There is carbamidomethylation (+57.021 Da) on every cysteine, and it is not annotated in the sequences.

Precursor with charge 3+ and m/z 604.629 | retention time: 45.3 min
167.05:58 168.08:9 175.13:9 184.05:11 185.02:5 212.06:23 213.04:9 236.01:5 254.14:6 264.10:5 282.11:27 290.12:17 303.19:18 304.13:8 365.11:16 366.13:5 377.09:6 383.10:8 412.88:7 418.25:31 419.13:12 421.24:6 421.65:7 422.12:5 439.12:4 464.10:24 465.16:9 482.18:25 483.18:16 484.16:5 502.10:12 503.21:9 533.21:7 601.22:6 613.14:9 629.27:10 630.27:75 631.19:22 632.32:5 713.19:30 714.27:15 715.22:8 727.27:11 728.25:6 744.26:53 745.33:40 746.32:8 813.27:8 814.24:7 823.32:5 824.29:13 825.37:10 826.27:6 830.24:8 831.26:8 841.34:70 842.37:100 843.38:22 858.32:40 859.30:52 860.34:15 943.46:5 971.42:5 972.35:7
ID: QSGEARDPSRVPGDGGAR, probability 0.45; else HERCEELLNQALSGR, probability 0.15
The fragments do not clearly separate these candidates.
Precursor neutral mass: 1810.865 Da
Peak identities (first sequence):
* 175.13 = y1
* 303.19 = y3
* 971.42 = y10
* 842.37 = y17²⁺
* 744.26 = b7
* 841.34 = b8
* 421.24 = b8²⁺
* 823.32 = b8-H2O
* 824.29 = b8-NH3
* 813.27 = a8
* 629.27 = y7 or b6
* 727.27 = b7-NH3 or b14²⁺

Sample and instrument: Protease used: trypsin. The spectra were recorded with HCD fragmentation. Fragment tolerance: 0.5 m/z.